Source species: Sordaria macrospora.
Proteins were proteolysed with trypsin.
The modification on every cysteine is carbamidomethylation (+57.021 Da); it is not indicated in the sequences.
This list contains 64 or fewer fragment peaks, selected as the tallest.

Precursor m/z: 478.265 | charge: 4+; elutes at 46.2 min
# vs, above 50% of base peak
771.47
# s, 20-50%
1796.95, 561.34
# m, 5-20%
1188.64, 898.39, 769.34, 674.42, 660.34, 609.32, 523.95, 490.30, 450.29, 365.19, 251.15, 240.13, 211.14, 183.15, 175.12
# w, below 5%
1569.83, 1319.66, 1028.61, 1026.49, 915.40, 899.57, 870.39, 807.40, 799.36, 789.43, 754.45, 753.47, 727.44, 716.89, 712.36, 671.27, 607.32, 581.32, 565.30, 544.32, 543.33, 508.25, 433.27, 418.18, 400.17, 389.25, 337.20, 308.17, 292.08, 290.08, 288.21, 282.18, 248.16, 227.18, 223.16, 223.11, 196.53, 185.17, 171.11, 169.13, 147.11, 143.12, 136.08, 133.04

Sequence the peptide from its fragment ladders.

Neutral precursor mass: 1909.031 Da, from m/z 478.265 at charge 4+.

With water plus a proton (19.018) as the starting point, the y ladder from the C-terminus reads:
y1 175.12: +156.10 = R
y2 288.21: +113.09 = L/I
y3 389.25: +101.04 = T
y4 490.30: +101.05 = T
y5 561.34: +71.04 = A
y6 674.42: +113.08 = L/I
y7 771.47: +97.05 = P
y8 899.57: +128.10 = K
y9 1028.61: +129.04 = E
y10 1188.64: +160.03 = C(+57.02)
y11 1319.66: +131.02 = M
y? 1796.95: +477.29 = unidentified residues
Going from the last y ion to the whole peptide (MH+): 113.09 = L/I

Partial sequence: L{477.29}MCEKPLATTLR. L stands for leucine or isoleucine, which have the same mass.

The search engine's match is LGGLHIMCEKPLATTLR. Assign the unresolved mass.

- GGLHI: calculated 477.270, observed 477.29
Its calculated mass is 1909.028 Da, and the precursor gives 1909.031.

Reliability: near certain
Peak assignments: 133.04 = imm C(cam), 143.12 = a2, 171.11 = b2, 175.12 = y1, 183.15 = int. PL-CO, 211.14 = int. PL, 223.16 = int. LH-CO, 251.15 = int. LH, 282.18 = int. PLA, 288.21 = y2, 290.08 = int. CE, 292.08 = int. MC, 308.17 = int. GLH, 365.19 = int. GGLH, 389.25 = y3, 400.17 = int. CEK-H2O, 418.18 = int. CEK, 450.29 = y8++, 490.30 = y4, 523.95 = y13+++, 543.33 = y5-H2O, 544.32 = y5-NH3, 561.34 = y5, 660.34 = y11++, 674.42 = y6, 716.89 = y12++, 753.47 = y7-H2O, 754.45 = y7-NH3, 771.47 = y7, 899.57 = y8, 1028.61 = y9, 1188.64 = y10, 1319.66 = y11, 1569.83 = y13, 1796.95 = y16